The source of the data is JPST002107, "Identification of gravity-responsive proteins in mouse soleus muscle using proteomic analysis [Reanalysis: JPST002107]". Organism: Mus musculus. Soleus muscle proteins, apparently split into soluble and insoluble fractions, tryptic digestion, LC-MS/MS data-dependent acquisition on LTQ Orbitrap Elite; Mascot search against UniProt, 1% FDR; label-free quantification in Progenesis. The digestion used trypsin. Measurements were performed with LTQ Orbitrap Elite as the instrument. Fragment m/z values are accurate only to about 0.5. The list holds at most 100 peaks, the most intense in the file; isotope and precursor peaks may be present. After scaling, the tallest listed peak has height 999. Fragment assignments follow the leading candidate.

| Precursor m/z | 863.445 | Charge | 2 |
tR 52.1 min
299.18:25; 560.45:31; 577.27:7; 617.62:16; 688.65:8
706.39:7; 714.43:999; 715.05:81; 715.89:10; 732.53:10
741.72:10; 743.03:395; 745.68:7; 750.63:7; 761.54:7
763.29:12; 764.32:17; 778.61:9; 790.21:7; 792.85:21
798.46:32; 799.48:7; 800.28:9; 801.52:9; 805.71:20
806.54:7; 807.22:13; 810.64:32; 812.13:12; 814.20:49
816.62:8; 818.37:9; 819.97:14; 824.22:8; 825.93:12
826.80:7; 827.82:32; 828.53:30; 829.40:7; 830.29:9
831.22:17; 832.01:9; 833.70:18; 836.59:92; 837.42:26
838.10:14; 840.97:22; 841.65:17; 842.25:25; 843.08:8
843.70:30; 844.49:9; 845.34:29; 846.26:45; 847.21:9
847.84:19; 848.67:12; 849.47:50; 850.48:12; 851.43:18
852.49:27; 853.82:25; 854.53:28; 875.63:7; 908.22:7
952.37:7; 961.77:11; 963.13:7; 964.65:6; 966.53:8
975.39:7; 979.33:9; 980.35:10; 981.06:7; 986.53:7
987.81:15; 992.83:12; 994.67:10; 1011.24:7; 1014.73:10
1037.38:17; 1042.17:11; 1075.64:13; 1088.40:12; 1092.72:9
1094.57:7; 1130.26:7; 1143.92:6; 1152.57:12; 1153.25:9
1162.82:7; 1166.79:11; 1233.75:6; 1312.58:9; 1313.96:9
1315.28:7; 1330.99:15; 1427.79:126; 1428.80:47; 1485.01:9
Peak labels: 560.45 = y5; 1427.79 = y14; 714.43 = y14 2+; 299.18 = b2 +[+57.0215]-LQ; 854.53 = prec-H2O 2+; 1428.80 = y14 isotope
Assignment: [+57.0215]-LQPPGPEVSGFPSQTK, long shot
Observed mass: 1724.875 Da